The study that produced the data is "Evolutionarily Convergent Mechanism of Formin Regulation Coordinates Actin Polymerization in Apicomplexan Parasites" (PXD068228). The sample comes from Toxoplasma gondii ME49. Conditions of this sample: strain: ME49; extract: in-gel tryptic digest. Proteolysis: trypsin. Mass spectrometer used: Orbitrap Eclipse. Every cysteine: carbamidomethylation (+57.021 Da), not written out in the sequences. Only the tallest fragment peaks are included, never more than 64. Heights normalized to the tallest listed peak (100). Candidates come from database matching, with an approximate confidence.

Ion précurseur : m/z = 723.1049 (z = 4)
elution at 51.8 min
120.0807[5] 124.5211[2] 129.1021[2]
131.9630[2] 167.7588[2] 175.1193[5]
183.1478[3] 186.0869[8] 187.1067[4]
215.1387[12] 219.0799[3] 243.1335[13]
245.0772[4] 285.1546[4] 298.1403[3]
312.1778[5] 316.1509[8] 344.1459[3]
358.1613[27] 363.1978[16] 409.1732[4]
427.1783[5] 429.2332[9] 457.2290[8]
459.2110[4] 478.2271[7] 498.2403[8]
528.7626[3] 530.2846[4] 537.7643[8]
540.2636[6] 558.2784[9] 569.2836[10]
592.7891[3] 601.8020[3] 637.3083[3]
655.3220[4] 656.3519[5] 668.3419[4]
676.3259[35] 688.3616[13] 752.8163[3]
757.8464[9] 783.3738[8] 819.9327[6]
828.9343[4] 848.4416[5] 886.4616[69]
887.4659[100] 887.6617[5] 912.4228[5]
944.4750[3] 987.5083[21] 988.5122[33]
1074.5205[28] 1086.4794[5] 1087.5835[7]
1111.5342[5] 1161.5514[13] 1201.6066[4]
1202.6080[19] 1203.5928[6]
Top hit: M[Oxidation]AVEIHRPVPGTAPPSFSSEDVAGEHR
Confidence in the match: 90%
Molecular formula: C124H193N37O41S; Error: +1.0 ppm; Backbone bonds with an ion: 12 of 26; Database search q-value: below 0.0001; From protein: Transmembrane protein (TGME49_212300, S8G5E3); Neutral mass: 2888.390 Da
Assigned peaks: {"120.0807": "Imm-F", "175.1193": "y1", "219.0799": "b2", "285.1546": "b7+++", "312.1778": "y2", "498.2403": "y4", "569.2836": "y5", "668.3419": "y6", "688.3616": "b13++", "757.8464": "y14++", "783.3738": "y7", "819.9327": "b16-H2O++", "828.9343": "b16++", "912.4228": "y8", "1086.4794": "y10", "1111.5342": "b21++"}
Probable co-eluting peptide: IEDVTPIPTDSTR, charge 2, m/z 722.37; its peaks: b2 243.1335, b3 358.1613, y3 363.1978, b4 457.2290, y4 478.2271, b5 558.2784, y6 676.3259, y8 886.4616, y9 987.5083, y11 1201.6066